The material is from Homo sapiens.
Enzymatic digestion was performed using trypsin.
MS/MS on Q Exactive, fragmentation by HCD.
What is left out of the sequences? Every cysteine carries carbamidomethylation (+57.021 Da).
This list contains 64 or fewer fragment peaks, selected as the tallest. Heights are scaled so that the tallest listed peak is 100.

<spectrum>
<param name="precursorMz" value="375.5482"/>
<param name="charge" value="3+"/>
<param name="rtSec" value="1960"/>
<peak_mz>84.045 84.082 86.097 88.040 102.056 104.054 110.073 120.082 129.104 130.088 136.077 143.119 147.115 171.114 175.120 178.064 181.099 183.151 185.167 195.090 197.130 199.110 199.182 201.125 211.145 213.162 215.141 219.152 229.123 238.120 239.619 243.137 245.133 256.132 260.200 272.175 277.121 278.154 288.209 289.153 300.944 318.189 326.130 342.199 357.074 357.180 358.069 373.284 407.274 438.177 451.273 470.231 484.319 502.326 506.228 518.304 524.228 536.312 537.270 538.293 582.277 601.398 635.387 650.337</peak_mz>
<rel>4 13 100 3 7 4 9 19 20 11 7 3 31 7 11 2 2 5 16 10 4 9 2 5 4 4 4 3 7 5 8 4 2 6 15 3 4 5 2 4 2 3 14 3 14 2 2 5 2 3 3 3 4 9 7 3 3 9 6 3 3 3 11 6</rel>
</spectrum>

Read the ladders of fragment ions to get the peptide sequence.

A neutral mass of 1123.623 Da follows from the precursor at m/z 375.5482 with charge 3+.

y ladder (C-terminus first), start = water + proton (19.018):
y1 147.115: +128.097 = K
y2 260.200: +113.085 = L/I
y3 373.284: +113.084 = L/I
y4 502.326: +129.042 = E
y5 601.398: +99.072 = V
Remainder from the last y ion to MH+: 523.23 = a gap of unknown composition

b ladder, starting at 1.007 for a proton, read from the N-terminus:
b2 195.090: +194.083 = possibly G + H
b3 326.130: +131.040 = M
b5 524.228: +198.098 = possibly P + T

What the steps support is (194.083 Da)M(198.098 Da)VELLK; they leave the rest open. L stands for leucine or isoleucine, which have the same mass.

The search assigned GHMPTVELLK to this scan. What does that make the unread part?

194.083 Da is GH, whose residues add up to 194.080.
198.098 Da is PT, whose residues add up to 198.100.
The whole peptide comes to 1123.606 Da, against 1123.623 measured.

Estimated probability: 0.99
Explained peaks: y1 (147.115) | y2 (260.200) | y3 (373.284) | y4 (502.326) | y5 (601.398) | b2 (195.090) | b3 (326.130) | b5 (524.228) | y1-H2O (129.104) | y1-NH3 (130.088) | y4-H2O (484.319) | b5-H2O (506.228) | int(PT-CO) (171.114) | int(PT-H2O) (181.099) | int(PT) (199.110) | int(TV) (201.125) | int(EL-CO) (215.141) | int(EL) (243.137) | Imm-E-H2O (84.045) | Imm-K-NH3 (84.082) | Imm-L/I (86.097) | Imm-E (102.056) | Imm-M (104.054) | Imm-H (110.073)